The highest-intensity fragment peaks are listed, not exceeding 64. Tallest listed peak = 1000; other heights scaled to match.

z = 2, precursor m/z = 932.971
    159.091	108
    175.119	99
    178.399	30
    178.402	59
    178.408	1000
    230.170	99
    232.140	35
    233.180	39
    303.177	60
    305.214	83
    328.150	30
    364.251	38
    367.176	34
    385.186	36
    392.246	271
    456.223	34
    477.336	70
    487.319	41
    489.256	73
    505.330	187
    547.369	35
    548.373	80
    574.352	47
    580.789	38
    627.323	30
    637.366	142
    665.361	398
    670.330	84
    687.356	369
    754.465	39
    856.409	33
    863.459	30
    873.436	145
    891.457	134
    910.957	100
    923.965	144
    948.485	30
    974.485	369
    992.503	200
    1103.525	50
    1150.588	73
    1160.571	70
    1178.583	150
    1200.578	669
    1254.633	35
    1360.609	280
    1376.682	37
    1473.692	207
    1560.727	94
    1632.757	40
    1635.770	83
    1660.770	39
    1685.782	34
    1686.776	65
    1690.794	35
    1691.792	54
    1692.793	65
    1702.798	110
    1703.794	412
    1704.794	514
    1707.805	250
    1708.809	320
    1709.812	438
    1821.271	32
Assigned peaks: 159.09 imm W, 175.12 y1+, 232.14 y2+, 303.18 y3+, 305.21 intact tag, 328.15 PET internal, 364.25 a1+, 367.18 TWP-H2O internal, 385.19 TWP internal, 392.25 b1+, 456.22 PTWA internal, 477.34 a2+, 487.32 b2-H2O+, 489.26 y4+, 505.33 b2+, 637.37 a3+, 665.36 b3+, 670.33 y6-NH3+, 687.36 y6+, 856.41 y7-NH3+, 863.46 a5+, 873.44 y7+, 891.46 b5+, 923.97 prec-H2O++, 974.49 y8+, 992.50 b6+, 1103.53 y9+, 1150.59 a7+, 1160.57 b7-H2O+, 1178.58 b7+, 1200.58 y10+, 1360.61 y11+, 1376.68 b9+, 1473.69 y12+
Possible sequences: {"[+304.2071]-SLC[+57.0215]PETWPTWAGR": 0.99}
Modifications: a TMTpro tag on the N-terminus and carbamidomethylation on C3 | Theoretical neutral mass: 1863.9262 Da | Matched intensity: 53% | Bond coverage: 11 of 12 | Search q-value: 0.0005 | Source protein: Unconventional myosin-Ic (MYO1C, O00159)

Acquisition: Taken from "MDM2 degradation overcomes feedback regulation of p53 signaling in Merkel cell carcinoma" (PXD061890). Organism(s): Homo sapiens. For digestion, trypsin was used. Instrument: Orbitrap Fusion Lumos; fragmentation: HCD.